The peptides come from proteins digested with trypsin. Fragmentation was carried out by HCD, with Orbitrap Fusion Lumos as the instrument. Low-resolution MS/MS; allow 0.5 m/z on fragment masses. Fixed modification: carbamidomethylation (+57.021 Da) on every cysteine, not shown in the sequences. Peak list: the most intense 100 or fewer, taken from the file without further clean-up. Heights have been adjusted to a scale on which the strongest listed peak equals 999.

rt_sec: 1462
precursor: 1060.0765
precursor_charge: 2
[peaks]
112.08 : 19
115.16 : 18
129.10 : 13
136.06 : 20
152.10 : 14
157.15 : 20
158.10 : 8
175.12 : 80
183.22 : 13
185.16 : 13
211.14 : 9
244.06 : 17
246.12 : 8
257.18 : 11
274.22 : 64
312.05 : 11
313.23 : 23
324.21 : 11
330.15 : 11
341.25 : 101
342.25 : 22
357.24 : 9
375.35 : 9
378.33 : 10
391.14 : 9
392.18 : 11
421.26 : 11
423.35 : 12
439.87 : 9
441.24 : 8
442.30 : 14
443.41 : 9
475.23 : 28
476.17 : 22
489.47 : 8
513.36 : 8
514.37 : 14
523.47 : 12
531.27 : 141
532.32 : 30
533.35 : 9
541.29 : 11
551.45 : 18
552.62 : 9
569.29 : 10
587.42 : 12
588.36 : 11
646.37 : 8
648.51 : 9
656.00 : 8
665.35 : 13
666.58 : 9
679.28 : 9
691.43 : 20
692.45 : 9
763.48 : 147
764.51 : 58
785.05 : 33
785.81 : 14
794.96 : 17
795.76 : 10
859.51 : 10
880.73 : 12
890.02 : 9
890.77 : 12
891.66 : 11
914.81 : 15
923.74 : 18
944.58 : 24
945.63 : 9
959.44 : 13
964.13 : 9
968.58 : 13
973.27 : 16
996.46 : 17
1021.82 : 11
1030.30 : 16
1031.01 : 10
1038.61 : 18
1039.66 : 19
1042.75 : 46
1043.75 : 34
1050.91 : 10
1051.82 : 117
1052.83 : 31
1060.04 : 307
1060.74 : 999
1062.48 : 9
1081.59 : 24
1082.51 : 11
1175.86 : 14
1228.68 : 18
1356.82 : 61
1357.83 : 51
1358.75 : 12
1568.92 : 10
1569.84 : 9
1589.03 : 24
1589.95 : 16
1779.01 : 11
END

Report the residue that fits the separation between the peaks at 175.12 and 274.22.
The interval measures 99.10 and matches valine (V), residue mass 99.07.

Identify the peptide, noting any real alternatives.
ALRPLPDKFHGLQDQEVR
Conf.: 0.99

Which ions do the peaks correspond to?
175.12 y1, 185.16 b2, 257.18 y2-NH3, 274.22 y2, 313.23 a3, 324.21 b3-NH3, 341.25 b3, 421.26 b4-NH3, 513.36 y4-H2O, 514.37 y4-NH3, 523.47 a5, 531.27 y4, 541.29 y9++, 551.45 b5, 646.37 y5, 648.51 b6, 763.48 b7, 764.51 b7 iso1, 785.05 y13++, 794.96 b14++, 890.02 y15++, 923.74 b16++, 944.58 y8, 945.63 y8 iso1, 973.27 b17++, 1038.61 b9, 1081.59 y9, 1082.51 y9 iso1, 1228.68 y10, 1356.82 y11, 1357.83 y11 iso1, 1568.92 y13, 1569.84 y13 iso1, 1589.03 b14, 1589.95 b14 iso1, 1779.01 y15

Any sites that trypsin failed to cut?
Yes, 1; the enzyme did not cut after K8.

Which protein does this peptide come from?
Lysine--tRNA ligase, heat inducible (lysU, P0A8N6), residues 149 to 166.

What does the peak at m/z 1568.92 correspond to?
The peak at m/z 1568.92 belongs to y13, i.e. the last 13 residues (PDKFHGLQDQEVR), charge 1+.